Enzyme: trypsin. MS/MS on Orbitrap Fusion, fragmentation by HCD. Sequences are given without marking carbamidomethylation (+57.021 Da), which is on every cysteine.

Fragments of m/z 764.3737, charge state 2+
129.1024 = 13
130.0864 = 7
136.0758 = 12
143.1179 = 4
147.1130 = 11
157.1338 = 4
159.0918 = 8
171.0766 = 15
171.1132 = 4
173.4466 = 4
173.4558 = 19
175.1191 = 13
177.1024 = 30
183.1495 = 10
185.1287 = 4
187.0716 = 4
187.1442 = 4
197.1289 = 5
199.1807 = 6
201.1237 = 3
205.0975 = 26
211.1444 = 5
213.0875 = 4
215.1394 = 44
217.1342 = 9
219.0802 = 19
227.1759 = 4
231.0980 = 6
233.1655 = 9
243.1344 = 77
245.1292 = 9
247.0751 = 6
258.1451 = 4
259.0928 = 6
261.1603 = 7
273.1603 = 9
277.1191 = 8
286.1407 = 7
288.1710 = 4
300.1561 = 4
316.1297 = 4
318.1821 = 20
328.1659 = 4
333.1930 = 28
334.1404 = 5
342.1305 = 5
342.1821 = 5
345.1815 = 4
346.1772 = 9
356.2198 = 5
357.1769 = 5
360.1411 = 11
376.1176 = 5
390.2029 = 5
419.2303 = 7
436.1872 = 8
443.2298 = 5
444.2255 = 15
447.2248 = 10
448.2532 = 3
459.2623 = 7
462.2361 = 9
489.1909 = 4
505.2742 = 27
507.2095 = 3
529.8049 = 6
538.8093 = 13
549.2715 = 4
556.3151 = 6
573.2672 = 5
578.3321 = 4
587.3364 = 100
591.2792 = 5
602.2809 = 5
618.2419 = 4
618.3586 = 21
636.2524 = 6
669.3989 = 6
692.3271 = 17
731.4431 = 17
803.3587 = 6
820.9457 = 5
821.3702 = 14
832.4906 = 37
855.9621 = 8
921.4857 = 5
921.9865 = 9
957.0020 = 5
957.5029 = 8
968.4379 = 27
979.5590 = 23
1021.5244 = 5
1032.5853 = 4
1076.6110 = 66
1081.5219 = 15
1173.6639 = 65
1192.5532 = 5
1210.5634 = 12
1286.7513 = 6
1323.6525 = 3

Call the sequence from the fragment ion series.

Precursor m/z 764.3737 at 2+ works out to 1526.733 Da neutral mass.

y series read C-terminus first; origin at water plus a proton (19.018):
y1 147.1130: +128.0952 = K
y2 333.1930: +186.0800 = W
y3 462.2361: +129.0431 = E
y4 591.2792: +129.0431 = E
y5 692.3271: +101.0479 = T
y6 821.3702: +129.0431 = E
y7 968.4379: +147.0677 = F
y8 1081.5219: +113.0840 = L/I
y9 1210.5634: +129.0415 = E
y10 1323.6525: +113.0891 = L/I
From the last y ion up to MH+: 204.09 = a gap that may be F + G (this step gives no order)

In the b series, reading runs from the N-terminus and begins at a proton (1.007):
b2 205.0975: +204.0902 = a gap that may be F + G (this step gives no order)
b3 318.1821: +113.0846 = L/I
b4 447.2248: +129.0427 = E

From these steps alone: [gap 204.0902]LELFETEEWK. I and L are not distinguished.

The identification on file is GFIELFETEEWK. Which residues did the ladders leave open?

204.0902 Da is GF, whose residues add up to 204.090.
The peptide's calculated mass is 1526.729 Da.

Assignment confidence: very strong
Fragment annotation: {"y1-H2O": 129.1024, "y1-NH3": 130.0864, "y1": 147.1130, "W immonium": 159.0918, "a2": 177.1024, "b2": 205.0975, "b3": 318.1821, "y2": 333.1930, "internal ETE-H2O": 342.1305, "internal IEL": 356.2198, "internal ETE": 360.1411, "internal FIE": 390.2029, "a4": 419.2303, "y3-H2O": 444.2255, "b4": 447.2248, "y3": 462.2361, "internal FETE": 507.2095, "y4-H2O": 573.2672, "y4": 591.2792, "y5": 692.3271, "y6-H2O": 803.3587, "y6": 821.3702, "y7": 968.4379, "y8": 1081.5219, "y9-H2O": 1192.5532, "y9": 1210.5634, "y10": 1323.6525}